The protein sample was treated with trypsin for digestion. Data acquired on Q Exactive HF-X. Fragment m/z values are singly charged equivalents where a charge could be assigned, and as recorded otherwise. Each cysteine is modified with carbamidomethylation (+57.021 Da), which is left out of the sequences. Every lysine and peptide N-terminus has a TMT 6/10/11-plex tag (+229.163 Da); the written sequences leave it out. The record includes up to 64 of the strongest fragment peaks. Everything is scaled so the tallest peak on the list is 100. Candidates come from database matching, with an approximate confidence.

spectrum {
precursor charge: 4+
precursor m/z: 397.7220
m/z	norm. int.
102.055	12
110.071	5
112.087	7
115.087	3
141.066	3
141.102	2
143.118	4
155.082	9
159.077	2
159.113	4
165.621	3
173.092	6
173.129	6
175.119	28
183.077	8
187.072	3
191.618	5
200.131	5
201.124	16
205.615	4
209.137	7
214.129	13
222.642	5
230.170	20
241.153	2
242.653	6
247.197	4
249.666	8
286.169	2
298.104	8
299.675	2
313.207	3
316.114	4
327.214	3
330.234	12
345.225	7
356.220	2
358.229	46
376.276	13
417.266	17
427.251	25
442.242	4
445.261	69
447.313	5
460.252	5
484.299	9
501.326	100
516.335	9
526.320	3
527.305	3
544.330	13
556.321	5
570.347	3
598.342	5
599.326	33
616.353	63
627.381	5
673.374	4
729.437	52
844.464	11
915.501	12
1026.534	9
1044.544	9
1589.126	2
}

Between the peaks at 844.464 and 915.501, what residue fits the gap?
The peaks are 71.037 apart, matching alanine (A) with residue mass 71.037.

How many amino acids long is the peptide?
12 residues.

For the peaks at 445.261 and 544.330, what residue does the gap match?
Gap 99.069: valine (V), residue mass 99.068.

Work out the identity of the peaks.
imm. E: 102.06
imm. R-NH3: 112.09
int(AD-CO): 159.08
y1: 175.12
int(AD): 187.07
cleaved tag: 230.17
y4-NH3^2: 242.65
int(EAD-H2O): 298.10
int(EAD): 316.11
int(GLR): 327.21
a1: 330.23
b1: 358.23
a2: 417.27
b2-H2O: 427.25
int(N[Deamidated]GLR): 442.24
b2: 445.26
y4-NH3: 484.30
y4: 501.33
a3: 516.34
b3-H2O: 526.32
b3-NH3: 527.31
b3: 544.33
y5-NH3: 599.33
y5: 616.35
b4: 673.37
y6: 729.44
y7: 844.46
y8: 915.50
y9-H2O: 1026.53
y9: 1044.54

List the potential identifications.
QSVEADIN[Deamidated]GLRR
How sure: secure
Other contenders: -

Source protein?
Keratin, type I cytoskeletal 27 (KRT27, Q7Z3Y8), residues 185 to 196 (other genes whose proteins hold it: 2).